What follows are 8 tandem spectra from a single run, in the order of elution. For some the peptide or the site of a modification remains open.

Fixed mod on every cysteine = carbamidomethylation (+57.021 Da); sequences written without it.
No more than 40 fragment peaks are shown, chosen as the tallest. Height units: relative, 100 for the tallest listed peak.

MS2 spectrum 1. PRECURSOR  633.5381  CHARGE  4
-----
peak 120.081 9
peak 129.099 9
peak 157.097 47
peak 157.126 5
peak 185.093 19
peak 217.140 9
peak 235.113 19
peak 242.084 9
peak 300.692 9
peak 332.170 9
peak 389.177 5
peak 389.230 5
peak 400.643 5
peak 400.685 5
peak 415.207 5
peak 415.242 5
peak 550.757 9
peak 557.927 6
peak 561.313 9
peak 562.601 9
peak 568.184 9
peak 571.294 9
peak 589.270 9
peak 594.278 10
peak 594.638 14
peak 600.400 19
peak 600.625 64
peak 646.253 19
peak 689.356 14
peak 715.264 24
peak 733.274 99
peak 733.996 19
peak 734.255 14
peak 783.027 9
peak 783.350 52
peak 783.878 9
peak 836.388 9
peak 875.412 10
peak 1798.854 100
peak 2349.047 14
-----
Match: SPFGDNDPHSLQHSHADERQEK
Reliability: highly likely
Precursor error: +0.5 ppm | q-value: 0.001
Assigned peaks: 1798.85 (y15), 733.27 (b7), 157.10 (a2), 715.26 (b7-H2O), 185.09 (b2), 734.00 (y19+++), 689.36 (y5), 875.41 (y7), 120.08 (imm(F)), 783.03 (y20+++), 389.18 (b4)

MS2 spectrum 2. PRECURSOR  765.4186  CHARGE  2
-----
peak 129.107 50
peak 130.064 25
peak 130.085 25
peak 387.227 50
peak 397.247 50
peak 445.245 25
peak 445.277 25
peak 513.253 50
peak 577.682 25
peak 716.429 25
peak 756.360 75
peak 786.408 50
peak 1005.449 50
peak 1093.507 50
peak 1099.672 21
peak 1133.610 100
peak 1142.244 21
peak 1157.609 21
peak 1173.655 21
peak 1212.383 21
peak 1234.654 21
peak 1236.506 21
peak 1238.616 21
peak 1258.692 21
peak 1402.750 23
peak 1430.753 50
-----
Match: VPSIFVTNGGGKPEK
Reliability: highly likely
Precursor error: -1.5 ppm | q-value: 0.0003
Assigned peaks: 1133.61 (y11), 397.25 (b4), 786.41 (y8), 1430.75 (y14), 130.09 (y1-NH3), 445.25 (int. PSIF), 1157.61 (b12)

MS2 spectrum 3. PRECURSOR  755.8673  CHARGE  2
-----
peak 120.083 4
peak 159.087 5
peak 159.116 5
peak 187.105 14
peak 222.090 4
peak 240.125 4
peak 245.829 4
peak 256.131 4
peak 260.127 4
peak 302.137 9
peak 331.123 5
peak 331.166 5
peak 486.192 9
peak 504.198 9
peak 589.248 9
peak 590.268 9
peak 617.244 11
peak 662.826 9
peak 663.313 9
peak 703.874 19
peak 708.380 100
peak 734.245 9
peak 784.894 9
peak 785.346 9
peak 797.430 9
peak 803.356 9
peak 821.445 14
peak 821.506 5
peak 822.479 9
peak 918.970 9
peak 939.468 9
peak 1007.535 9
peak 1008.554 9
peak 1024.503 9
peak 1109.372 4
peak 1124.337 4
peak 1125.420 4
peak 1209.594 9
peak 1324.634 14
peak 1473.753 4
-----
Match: SVDSDWLPEGHLR
Reliability: highly likely
Precursor error: -0.8 ppm | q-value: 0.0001
Assigned peaks: 708.38 (y6), 187.11 (b2), 1324.63 (y11), 302.14 (b3), 486.19 (b5-H2O), 504.20 (b5), 662.83 (y11++), 785.35 (b7-H2O), 803.36 (b7), 1007.54 (y8), 1209.59 (y10), 159.12 (a2)

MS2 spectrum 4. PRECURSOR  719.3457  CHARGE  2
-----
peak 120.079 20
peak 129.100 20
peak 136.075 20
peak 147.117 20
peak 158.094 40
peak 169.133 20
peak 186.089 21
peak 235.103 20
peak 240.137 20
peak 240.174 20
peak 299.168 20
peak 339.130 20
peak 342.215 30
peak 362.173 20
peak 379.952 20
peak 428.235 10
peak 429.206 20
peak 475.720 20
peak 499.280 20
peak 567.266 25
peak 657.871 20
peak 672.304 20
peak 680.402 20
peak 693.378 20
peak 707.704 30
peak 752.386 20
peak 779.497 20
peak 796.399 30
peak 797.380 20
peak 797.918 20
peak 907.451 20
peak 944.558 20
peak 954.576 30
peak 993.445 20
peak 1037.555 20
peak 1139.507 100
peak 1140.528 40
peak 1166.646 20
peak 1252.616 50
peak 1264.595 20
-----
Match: NALDDLTQSFADK
Reliability: highly likely
Precursor error: -1.0 ppm | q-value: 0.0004
Assigned peaks: 1139.51 (y10), 1252.62 (y11), 158.09 (a2), 796.40 (y7), 567.27 (y5), 186.09 (b2), 120.08 (imm(F)), 299.17 (b3)

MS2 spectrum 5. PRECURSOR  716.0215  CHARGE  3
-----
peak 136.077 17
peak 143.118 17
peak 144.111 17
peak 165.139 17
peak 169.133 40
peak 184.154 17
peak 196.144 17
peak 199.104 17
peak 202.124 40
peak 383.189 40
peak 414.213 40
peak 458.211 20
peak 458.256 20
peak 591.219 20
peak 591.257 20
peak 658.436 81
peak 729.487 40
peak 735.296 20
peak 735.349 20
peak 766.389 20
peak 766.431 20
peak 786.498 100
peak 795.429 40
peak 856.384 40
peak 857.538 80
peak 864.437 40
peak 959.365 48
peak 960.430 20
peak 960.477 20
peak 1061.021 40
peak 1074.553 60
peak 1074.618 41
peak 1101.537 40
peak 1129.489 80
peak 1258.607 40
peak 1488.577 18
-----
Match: AGEPVTCEDIGCAGALTALLK
Reliability: highly likely
Precursor error: -0.9 ppm | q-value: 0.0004
Assigned peaks: 786.50 (y8), 857.54 (y9), 1129.49 (b11), 959.37 (b9), 1074.62 (y11), 383.19 (int. GEPV), 729.49 (y7)

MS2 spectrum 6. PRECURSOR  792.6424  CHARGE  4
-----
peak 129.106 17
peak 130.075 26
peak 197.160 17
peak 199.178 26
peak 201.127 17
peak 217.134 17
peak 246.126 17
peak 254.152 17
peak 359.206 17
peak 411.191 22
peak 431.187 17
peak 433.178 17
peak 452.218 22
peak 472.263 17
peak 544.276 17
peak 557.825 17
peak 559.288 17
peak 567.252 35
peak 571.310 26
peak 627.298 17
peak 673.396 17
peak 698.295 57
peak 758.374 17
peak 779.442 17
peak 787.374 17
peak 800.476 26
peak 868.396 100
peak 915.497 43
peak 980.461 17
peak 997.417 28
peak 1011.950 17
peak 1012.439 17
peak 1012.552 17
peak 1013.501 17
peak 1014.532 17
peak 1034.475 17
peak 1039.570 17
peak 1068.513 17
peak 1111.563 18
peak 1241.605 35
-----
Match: SWAQATLWDKDIVISGTGQIEGLMDYNR
Reliability: about even
Assigned peaks: 868.40 (y7), 698.30 (y5), 567.25 (y4), 452.22 (y3), 758.37 (b7), 246.13 (a2), 627.30 (b6-H2O)

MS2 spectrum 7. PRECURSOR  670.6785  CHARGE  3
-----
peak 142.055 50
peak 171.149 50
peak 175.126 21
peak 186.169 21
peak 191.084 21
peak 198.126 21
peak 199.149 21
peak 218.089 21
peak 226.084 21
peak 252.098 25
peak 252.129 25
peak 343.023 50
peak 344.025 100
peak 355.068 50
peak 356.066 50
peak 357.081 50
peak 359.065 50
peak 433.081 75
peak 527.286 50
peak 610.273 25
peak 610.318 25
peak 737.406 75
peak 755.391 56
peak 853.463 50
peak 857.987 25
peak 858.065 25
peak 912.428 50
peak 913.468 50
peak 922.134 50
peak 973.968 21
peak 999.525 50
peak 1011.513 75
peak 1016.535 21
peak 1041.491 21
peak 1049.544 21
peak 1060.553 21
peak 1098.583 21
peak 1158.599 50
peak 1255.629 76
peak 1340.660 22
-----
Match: VVENALEPFVYEWISSK
Reliability: highly likely
Precursor error: -0.5 ppm | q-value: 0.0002
Assigned peaks: 1255.63 (y10), 1011.51 (y8), 755.39 (b7), 171.15 (a2), 912.43 (y7), 999.53 (b9), 1158.60 (y9), 1098.58 (b10)

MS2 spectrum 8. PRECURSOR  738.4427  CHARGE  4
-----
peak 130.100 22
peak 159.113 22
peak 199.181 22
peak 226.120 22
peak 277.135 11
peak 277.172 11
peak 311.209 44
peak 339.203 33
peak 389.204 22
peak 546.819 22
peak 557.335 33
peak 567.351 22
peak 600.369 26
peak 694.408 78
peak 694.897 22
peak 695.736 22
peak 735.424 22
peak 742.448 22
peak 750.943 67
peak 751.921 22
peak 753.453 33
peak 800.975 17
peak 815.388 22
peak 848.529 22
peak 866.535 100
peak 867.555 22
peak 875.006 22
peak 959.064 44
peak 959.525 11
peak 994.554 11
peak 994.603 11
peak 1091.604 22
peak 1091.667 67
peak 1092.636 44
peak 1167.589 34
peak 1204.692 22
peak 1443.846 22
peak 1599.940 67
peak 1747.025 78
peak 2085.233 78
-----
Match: SVIKEPVLPAGIFVLTSALTGSILVNRR
Reliability: highly likely
Precursor error: +1.3 ppm | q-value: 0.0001
Assigned peaks: 866.54 (b8), 694.41 (y13++), 2085.23 (y20), 1747.03 (y16), 1091.67 (b11), 750.94 (y14++), 1599.94 (y15), 959.06 (y18++), 339.20 (y9+++), 557.34 (b5), 753.45 (b7), 600.37 (y11++), 159.11 (a2), 226.12 (int. PAG), 695.74 (y20+++), 742.45 (y14-NH3++), 848.53 (b8-H2O), 994.60 (y19++)

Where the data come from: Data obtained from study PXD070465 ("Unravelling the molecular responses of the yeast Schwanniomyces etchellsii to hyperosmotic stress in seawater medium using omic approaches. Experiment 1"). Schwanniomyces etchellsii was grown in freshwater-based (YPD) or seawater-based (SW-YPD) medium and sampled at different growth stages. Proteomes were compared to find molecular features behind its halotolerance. Sample details: organism: Schwanniomyces etchellsii; strain: CECT 11406; material: yeast cells. Cleaved with trypsin. The instrument was TripleTOF 6600+.